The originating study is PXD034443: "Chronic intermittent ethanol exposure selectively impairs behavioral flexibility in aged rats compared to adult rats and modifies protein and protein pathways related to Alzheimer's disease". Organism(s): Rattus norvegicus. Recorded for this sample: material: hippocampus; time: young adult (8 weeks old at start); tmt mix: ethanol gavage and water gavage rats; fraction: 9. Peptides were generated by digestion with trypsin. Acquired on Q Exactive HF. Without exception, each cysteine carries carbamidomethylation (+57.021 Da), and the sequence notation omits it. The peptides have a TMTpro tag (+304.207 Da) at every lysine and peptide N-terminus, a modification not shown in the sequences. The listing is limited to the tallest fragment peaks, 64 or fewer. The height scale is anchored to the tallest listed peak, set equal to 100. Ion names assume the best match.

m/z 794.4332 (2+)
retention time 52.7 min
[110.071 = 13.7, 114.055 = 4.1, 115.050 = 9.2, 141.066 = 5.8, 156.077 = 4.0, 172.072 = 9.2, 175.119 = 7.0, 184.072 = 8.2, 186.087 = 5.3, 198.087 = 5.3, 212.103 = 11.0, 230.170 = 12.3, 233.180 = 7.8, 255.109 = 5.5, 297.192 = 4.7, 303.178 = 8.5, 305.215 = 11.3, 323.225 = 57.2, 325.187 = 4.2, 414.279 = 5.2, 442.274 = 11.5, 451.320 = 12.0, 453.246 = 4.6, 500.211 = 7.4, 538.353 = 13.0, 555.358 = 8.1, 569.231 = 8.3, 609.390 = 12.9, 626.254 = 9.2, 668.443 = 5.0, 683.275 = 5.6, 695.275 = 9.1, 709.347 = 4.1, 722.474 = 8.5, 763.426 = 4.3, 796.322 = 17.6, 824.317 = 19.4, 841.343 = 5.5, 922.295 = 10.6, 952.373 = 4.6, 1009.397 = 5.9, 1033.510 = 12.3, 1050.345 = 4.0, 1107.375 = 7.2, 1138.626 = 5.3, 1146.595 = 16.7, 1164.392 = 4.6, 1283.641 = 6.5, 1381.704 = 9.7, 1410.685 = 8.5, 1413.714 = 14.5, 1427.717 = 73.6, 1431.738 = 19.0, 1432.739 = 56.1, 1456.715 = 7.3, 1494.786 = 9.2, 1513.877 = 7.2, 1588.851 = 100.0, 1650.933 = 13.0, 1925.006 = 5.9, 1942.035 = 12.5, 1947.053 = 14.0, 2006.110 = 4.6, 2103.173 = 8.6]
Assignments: [(110.07, "imm. H"), (175.12, "y1"), (303.18, "y2"), (305.22, "intact tag"), (414.28, "a1"), (442.27, "b1"), (555.36, "b2"), (668.44, "b3"), (1033.51, "y8"), (1146.60, "y9")]
Putative IDs:
#1 HLLQCLSEQR, probability 0.90
Mods: only the fixed ones; Elemental formula: C61[13C]7H115N19[15N]2O20S; Precursor error: -0.3 ppm; Cleavages seen: 5 of 9; Protein match: Zinc finger and BTB domain-containing protein 18 (Zbtb18, Q9JKY3); Location: 9-18; Measured neutral mass: 1586.852 Da; Residues the ladder does not order: Q4-E8